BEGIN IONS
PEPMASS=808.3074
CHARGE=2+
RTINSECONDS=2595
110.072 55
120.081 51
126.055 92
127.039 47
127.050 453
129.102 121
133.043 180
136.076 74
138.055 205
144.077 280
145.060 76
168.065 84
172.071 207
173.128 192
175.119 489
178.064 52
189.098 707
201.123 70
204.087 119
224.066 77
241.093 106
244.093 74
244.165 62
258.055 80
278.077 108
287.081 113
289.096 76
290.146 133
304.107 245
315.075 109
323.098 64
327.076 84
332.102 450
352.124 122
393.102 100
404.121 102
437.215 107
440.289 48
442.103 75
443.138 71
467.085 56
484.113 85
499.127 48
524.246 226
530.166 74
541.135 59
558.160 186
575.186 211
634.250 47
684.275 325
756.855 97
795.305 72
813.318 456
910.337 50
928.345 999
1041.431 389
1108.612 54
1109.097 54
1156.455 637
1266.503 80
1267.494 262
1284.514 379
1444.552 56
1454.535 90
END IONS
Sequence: (cam)-NC(cam)QDIDEC(cam)SFDR, 0.80
Marked peaks:
immonium F: 120.08
immonium C(cam): 133.04
a1: 144.08
b1: 172.07
y1: 175.12
int. QD: 244.09
int. C(cam)Q: 289.10
y2: 290.15
a2: 304.11
b2-NH3: 315.08
b2: 332.10
int. C(cam)QD: 404.12
y3: 437.22
b3-NH3: 443.14
y4: 524.25
b4-NH3: 558.16
b4: 575.19
y10-NH3++: 634.25
y5: 684.28
y6-H2O: 795.31
y6: 813.32
y7-H2O: 910.34
y7: 928.35
y8: 1041.43
y9: 1156.46
y10-H2O: 1266.50
y10-NH3: 1267.49
y10: 1284.51
y11: 1444.55

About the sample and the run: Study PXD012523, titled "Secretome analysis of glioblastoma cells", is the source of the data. Taxonomy: Homo sapiens. Sample conditions: strain: LN308 glioblastoma cell line; material: conditioned medium (secretome); medium: serum-free DMEM; extract: ethanol-precipitated proteins, tryptic digest. Digested with trypsin. These are HCD spectra acquired on Q Exactive.